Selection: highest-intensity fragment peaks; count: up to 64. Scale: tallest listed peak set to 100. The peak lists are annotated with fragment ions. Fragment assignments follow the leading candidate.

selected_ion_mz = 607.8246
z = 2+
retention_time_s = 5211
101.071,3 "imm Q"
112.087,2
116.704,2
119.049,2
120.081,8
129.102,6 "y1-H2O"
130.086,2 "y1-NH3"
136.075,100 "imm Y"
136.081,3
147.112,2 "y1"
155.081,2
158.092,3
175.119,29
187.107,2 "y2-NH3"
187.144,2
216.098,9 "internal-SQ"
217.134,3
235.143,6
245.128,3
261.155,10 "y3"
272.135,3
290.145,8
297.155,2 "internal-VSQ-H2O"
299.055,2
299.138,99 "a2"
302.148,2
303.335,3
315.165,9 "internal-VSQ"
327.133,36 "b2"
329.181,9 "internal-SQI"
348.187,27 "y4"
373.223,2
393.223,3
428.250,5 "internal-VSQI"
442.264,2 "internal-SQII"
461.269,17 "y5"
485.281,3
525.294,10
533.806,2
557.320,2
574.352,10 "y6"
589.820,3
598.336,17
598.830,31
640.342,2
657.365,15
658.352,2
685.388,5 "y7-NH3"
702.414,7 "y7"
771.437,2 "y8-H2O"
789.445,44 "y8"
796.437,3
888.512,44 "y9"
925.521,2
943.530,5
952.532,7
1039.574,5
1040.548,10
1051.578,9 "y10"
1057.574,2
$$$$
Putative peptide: YYVSQIISGGK
Posterior probability: 99%
Modified residues: none; Explained intensity: 69%; Bonds covered: 9 of 10; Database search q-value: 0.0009; Protein: Plexin domain-containing protein 2 (PLXDC2, A0A2B4SIE9); Residues: 87-97; Protein's organism: Stylophora pistillata; Residues the ladder does not order: none

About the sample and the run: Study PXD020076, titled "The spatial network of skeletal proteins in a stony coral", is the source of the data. Sample species: Stylophora pistillata. Conditions of this sample: material: skeleton (cleaned skeletal powder); treatment: BS3 cross-linking; extract: EDTA-soluble skeletal organic matrix. Protein digestion was performed with trypsin. Acquired on Q Exactive HF.